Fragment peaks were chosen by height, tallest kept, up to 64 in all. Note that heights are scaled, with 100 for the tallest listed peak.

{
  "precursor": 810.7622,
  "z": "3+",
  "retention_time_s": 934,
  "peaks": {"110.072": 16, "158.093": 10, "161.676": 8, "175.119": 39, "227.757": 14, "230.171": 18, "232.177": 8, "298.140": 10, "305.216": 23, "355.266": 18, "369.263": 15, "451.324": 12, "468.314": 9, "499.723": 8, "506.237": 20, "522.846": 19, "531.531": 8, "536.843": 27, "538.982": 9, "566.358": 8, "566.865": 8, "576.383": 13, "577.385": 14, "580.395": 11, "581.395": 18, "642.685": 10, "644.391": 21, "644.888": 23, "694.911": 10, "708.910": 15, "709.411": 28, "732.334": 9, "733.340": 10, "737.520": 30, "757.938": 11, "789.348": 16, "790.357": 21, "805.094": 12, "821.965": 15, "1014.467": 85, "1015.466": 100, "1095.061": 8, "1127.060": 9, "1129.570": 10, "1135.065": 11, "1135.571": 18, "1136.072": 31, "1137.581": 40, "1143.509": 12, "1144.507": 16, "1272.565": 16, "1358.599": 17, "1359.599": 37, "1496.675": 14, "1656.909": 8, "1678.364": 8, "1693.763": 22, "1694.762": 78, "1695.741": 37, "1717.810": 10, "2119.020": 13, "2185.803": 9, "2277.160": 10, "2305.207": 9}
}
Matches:
  (tmtpro)-K(tmtpro)PTHSQEPQGPEAMER [almost certain]
Modifications: a TMTpro tag on the N-terminus and a TMTpro tag on K1
Molecular formula: C91[13C]14H170N26[15N]4O33S
Calculated mass: 2429.2618 Da
Bond coverage: 9 of 15
Source protein: DNA-directed RNA polymerase I subunit RPA1 (POLR1A, O95602)
Matched peaks:
y1 +R	175.119
y4 +AME	506.237
y6 +PE	732.334
y7 +G	789.348
y9 +PQ	1014.467
y10 +E	1143.509
y12 +SQ	1358.599
y15 +PTH	1693.763
b1 +(tmtpro)-K(tmtpro)	737.520
b1++	369.263
b3++ +PT	468.314
b4++ +H	536.843
b6++ +SQ	644.391
b7++ +E	708.910
y1-NH3	158.093
prec-NH3+++	805.094
int. PEA	298.140
H immonium	110.072
whole tag	305.216
b6++ 13C	644.888
y9 13C	1015.466
y10 13C	1144.507

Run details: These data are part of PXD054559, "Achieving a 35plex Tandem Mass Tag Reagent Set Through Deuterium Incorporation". The sample material stems from Homo sapiens. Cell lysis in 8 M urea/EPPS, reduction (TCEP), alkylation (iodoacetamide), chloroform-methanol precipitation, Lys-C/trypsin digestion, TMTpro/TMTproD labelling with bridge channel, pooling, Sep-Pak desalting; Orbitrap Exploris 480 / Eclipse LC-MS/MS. Sample conditions: material: cells. The protease here was trypsin. Fragmentation type: HCD.